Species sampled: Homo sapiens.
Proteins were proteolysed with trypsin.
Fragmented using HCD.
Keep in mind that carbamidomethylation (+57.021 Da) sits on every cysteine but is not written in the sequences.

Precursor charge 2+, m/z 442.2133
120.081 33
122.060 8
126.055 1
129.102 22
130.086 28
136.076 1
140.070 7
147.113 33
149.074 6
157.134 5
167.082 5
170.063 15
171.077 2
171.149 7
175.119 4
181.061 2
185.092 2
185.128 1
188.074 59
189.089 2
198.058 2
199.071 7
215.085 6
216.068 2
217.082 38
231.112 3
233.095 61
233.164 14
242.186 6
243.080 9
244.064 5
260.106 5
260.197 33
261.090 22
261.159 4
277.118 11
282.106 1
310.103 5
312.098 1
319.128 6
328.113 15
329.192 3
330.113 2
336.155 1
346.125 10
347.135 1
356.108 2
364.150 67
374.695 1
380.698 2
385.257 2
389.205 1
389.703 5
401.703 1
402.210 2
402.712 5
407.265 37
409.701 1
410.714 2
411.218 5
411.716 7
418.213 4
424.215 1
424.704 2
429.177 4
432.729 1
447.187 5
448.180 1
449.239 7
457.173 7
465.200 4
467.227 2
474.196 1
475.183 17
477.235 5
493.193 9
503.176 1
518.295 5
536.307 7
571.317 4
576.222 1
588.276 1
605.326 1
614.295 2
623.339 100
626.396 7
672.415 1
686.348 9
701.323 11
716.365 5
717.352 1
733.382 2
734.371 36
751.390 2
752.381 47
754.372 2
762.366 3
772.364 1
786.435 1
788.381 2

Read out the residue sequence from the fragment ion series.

Precursor at m/z 442.2133 and 2+, hence neutral mass 882.412 Da.

y series from the C-terminal end, starting value H2O + H+ (19.018):
y1 147.113: +128.095 = K
y2 260.197: +113.084 = L/I
y3 407.265: +147.068 = F
y4 536.307: +129.042 = E
y5 623.339: +87.032 = S
y6 752.381: +129.042 = possibly E
What remains between the final y ion and the whole peptide (MH+)? 131.04 = M

Reading, N- to C-terminus: M<gap 129.042>SEFLK (unresolved stretches are given as masses). Mass does not tell L from I, so L stands for either.

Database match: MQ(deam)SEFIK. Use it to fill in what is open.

Gap 129.042 -> Q(deam) (129.043)
Its calculated mass is 882.416 Da, and the precursor gives 882.412.

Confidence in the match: 99%
Ions assigned: {"120.081": "immonium F", "129.102": "y1-H2O+", "130.086": "y1-NH3+", "147.113": "y1+", "189.089": "int Q(deam)S-CO", "199.071": "int Q(deam)S-H2O", "217.082": "int Q(deam)S", "233.095": "a2+", "233.164": "int FI-CO", "242.186": "y2-H2O+", "243.080": "b2-H2O+", "244.064": "b2-NH3+", "260.197": "y2+", "261.090": "b2+", "261.159": "int FI", "277.118": "int EF", "328.113": "int Q(deam)SE-H2O", "330.113": "b3-H2O+", "346.125": "int Q(deam)SE", "364.150": "int SEF", "407.265": "y3+", "477.235": "int SEFI", "493.193": "int Q(deam)SEF", "518.295": "y4-H2O+", "536.307": "y4+", "605.326": "y5-H2O+", "623.339": "y5+", "734.371": "y6-H2O+", "752.381": "y6+"}